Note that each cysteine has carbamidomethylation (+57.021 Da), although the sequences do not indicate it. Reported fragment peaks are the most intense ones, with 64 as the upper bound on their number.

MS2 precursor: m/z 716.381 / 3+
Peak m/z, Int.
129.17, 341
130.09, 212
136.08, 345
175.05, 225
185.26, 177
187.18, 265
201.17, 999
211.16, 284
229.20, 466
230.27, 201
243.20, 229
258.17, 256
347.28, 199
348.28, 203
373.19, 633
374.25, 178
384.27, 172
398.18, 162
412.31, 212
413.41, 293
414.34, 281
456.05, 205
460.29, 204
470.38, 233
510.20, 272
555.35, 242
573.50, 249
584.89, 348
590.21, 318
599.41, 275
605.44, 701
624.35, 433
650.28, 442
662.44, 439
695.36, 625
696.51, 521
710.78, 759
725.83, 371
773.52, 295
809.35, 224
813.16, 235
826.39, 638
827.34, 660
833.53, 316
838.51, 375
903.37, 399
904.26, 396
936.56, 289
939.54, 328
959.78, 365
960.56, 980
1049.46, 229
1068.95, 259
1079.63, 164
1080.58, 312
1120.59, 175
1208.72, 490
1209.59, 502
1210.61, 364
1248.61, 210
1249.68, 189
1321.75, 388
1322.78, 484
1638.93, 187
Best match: DILLRPELEEIMANHPTR (0.99)
Molecular formula: C93H155N27O29S
Matched intensity: 42%
Cleavages seen: 12 of 17
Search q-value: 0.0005
Measured neutral mass: 2146.121 Da
Peaks accounted for: [(175.05, "y1"), (187.18, "y3^2+"), (201.17, "a2"), (211.16, "b2-H2O"), (229.20, "b2"), (258.17, "y2-H2O"), (348.28, "y6^2+"), (373.19, "y3"), (374.25, "y3 isotope"), (470.38, "y8^2+"), (510.20, "y4"), (599.41, "y10^2+"), (624.35, "y5"), (695.36, "y6"), (710.78, "precursor-H2O^3+"), (809.35, "y7-NH3"), (826.39, "y7"), (903.37, "y15^2+"), (936.56, "b16^2+"), (939.54, "y8"), (959.78, "y16^2+"), (1079.63, "b9"), (1208.72, "b10"), (1321.75, "b11")]

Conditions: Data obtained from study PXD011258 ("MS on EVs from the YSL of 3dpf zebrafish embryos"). The sample comes from Danio rerio. Experimental condition: material: extracellular vesicles. Protein cleavage by trypsin. The instrument in this experiment was LTQ Orbitrap; ions were fragmented by HCD. Expect fragment mass errors of up to 0.5 m/z.